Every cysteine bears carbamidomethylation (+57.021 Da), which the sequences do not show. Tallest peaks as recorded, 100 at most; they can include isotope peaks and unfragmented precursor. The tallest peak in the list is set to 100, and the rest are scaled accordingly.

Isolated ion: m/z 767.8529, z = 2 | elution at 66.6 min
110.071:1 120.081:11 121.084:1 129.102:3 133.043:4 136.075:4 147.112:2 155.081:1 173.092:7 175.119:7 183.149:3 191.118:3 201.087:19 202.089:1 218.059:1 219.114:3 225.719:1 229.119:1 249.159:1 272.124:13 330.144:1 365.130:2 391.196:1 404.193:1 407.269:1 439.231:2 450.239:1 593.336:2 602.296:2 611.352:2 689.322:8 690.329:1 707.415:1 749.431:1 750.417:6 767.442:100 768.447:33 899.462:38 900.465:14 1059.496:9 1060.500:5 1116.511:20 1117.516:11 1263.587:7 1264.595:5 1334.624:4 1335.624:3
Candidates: {"AEAFGCPISYYTR": "99%"}
PTMs: only the fixed ones
Molecular formula: C69H99N17O21S
Error: -0.6 ppm
Bonds covered: 9 of 12
Protein match: Hydroxyphenylpyruvate reductase (LOC101263391, A0A3Q7FVL0)
Residues the ladder does not order: A1-E2, P7-I8, Y11-T12
Peak assignments: F immonium at 120.081 | F immonium isotope at 121.084 | C(cam) immonium at 133.043 | Y immonium at 136.075 | a2 at 173.092 | y1 at 175.119 | int(AF-CO) at 191.118 | b2 at 201.087 | b2 isotope at 202.089 | int(GC) at 218.059 | int(AF) at 219.114 | b3 at 272.124 | int(FGC) at 365.130 | y3 at 439.231 | y7(2+) at 450.239 | y4 at 602.296 | y5 at 689.322 | y5 isotope at 690.329 | y7 at 899.462 | y7 isotope at 900.465 | y8 at 1059.496 | y8 isotope at 1060.500 | y9 at 1116.511 | y9 isotope at 1117.516 | y10 at 1263.587 | y10 isotope at 1264.595 | y11 at 1334.624 | y11 isotope at 1335.624

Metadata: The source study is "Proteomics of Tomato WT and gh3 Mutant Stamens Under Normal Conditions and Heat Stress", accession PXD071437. This one is from Solanum lycopersicum. The sample: strain: Micro-Tom; material: stamens from 10 mm floral buds. Digestion enzyme: trypsin. MS instrument: Q Exactive.